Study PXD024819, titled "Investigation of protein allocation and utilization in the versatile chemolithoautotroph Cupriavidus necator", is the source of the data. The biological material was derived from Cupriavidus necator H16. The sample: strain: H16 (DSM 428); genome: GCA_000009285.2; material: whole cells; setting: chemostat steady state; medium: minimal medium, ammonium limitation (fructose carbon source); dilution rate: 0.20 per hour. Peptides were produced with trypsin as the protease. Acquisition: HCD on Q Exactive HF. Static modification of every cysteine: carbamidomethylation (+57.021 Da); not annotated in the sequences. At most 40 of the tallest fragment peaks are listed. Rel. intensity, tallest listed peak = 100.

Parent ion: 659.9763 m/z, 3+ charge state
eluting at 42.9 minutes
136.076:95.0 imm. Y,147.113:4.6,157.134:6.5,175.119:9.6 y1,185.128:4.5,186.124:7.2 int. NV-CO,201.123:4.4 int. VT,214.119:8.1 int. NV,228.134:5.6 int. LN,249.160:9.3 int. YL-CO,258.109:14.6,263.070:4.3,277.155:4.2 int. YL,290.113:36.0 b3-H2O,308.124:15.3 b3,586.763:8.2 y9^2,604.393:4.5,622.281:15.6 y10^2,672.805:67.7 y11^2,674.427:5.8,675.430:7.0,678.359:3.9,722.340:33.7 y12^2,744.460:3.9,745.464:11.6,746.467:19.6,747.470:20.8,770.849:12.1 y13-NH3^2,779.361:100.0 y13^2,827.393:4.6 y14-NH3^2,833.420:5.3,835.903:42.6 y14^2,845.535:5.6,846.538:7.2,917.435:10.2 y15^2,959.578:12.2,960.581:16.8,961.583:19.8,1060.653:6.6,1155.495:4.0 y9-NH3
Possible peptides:
#1 GSYLNVTAGTMEEMYRR, 0.99
Theoretical neutral mass: 1976.9084 Da | Share of listed intensity explained: 73% | Bonds covered: 8 of 16 | Precursor neutral mass: 1976.907 Da